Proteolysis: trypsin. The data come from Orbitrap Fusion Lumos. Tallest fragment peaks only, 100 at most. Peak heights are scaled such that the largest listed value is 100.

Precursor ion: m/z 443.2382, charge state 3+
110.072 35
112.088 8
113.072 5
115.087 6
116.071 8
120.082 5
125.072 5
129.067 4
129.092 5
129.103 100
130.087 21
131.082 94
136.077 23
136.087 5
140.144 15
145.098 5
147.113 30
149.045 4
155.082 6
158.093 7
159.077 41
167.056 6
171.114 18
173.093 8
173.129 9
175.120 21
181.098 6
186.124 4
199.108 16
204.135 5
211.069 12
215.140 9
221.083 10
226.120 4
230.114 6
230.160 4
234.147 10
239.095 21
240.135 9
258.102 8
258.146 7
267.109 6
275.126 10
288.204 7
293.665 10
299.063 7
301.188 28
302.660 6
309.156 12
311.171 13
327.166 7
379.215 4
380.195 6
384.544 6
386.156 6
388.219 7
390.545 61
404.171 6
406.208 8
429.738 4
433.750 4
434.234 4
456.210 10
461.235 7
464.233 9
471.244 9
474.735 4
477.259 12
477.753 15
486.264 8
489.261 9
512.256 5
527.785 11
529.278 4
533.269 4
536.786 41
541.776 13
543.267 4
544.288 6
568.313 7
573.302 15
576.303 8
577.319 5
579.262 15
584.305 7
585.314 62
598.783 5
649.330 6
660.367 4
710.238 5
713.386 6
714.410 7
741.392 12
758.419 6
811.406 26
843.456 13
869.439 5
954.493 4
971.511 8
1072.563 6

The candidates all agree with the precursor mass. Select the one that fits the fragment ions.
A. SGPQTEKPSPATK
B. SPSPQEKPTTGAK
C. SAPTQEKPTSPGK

C, i.e. SAPTQEKPTSPGK. A count of matched b and y ions gives 1 for A, 2 for B and 14 for C.

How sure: firm
What each peak is:
147.113 → y1
204.135 → y2
301.188 → y3
388.219 → y4
489.261 → y5
293.665 → y6^2
714.410 → y7
843.456 → y8
971.511 → y9
486.264 → y9^2
1072.563 → y10
536.786 → y10^2
585.314 → y11^2
390.545 → y11^3
159.077 → b2
129.103 → y1-18
130.087 → y1-17
186.124 → y2-18
568.313 → y6-18
954.493 → y9-17
477.259 → y9-18^2
477.753 → y9-17^2
527.785 → y10-18^2
576.303 → y11-18^2
131.082 → a2
309.156 → int PTQ-18
327.166 → int PTQ
456.210 → int PTQE
584.305 → int PTQEK